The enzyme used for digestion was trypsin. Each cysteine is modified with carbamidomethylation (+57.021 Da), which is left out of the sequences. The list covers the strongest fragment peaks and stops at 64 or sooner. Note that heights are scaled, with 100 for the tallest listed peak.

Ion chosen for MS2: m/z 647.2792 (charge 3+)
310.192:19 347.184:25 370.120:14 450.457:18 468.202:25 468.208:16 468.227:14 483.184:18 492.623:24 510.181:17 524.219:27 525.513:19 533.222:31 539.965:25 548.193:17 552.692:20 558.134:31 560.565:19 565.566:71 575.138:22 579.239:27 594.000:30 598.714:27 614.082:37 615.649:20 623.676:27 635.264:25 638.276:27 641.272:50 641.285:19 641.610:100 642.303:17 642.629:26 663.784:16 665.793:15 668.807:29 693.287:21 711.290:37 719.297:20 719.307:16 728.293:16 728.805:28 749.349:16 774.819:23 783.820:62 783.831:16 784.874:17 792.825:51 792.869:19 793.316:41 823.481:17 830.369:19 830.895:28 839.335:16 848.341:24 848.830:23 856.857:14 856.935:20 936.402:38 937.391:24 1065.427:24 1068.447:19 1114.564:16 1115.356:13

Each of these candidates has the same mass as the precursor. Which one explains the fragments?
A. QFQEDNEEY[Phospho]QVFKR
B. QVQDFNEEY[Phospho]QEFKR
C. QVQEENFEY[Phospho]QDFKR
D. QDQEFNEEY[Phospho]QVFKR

QVQEENFEY[Phospho]QDFKR, choice C.

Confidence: high, 99%
Peak annotations: 641.610 precursor-NH3(3+); 783.820 y11-H2O(2+); 792.825 y11(2+); 641.272 precursor-H2O(3+); 936.402 y6; 711.290 b6-NH3; 533.222 y7(2+); 524.219 y7-H2O(2+); 347.184 y5(2+); 848.341 y12-NH3(2+); 1065.427 y7; 719.297 y10-H2O(2+); 663.784 y9(2+); 468.208 b4-NH3; 728.293 y10(2+); 856.857 y12(2+)